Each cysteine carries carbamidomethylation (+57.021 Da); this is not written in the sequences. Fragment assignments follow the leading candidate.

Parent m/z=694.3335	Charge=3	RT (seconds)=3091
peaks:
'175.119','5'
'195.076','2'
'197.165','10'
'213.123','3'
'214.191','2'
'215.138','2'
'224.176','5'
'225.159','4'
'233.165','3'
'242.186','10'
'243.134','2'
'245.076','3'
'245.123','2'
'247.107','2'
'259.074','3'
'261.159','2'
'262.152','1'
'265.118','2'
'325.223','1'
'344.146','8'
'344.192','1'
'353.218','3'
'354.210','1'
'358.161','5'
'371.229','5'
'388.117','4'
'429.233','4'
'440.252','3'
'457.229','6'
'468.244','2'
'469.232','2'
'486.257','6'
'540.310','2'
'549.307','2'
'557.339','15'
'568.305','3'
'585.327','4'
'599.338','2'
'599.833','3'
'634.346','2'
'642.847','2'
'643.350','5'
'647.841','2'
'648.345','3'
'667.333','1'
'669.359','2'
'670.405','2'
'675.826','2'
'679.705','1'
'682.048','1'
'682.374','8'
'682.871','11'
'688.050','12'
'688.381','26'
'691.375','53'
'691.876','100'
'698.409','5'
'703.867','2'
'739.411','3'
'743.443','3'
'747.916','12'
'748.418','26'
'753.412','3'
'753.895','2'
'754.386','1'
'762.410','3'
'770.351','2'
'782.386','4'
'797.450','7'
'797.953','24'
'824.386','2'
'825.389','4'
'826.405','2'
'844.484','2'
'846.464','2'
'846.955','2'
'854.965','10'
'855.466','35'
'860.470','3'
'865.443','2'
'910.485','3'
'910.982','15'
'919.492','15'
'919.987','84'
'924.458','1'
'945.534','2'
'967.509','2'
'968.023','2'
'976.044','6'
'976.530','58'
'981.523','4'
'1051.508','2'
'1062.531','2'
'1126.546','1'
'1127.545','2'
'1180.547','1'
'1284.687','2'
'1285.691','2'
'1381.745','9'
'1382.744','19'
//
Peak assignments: 259.074 b2-NH3, 261.159 y2, 388.117 b3-NH3, 675.826 y12^2, 770.351 b8-H2O, 782.386 y15^2, 865.443 y7, 1051.508 y9, 1180.547 y10
Sequence: QM(+15.99)ELGGVGLEGEAKEEFNK - very likely
Mods: oxidation on M2
Chemical formula: C88H141N23O33S
Theoretical neutral mass: 2079.9783 Da
Error: +0.2 ppm
Intensity explained: 3%
Bond coverage: 6 of 18
Residues whose order the peaks leave open: Q1-L4, G5-V7, G8-L9, G11-E12, A13-F17, N18-K19

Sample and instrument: The origin of the sample is Ectocarpus siliculosus. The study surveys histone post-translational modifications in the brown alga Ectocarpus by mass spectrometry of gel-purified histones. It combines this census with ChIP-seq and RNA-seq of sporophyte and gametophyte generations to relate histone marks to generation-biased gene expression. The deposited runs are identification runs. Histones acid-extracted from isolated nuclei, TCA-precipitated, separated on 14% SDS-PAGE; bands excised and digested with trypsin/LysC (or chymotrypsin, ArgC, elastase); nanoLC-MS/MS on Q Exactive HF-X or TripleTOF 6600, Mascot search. Conditions of this sample: strain: Ec32; material: histones from isolated nuclei; extract: acid-extracted histones, SDS-PAGE gel band, protease digest. Enzymatic digestion was performed using trypsin. Instrument: Q Exactive HF-X (fragmentation by HCD).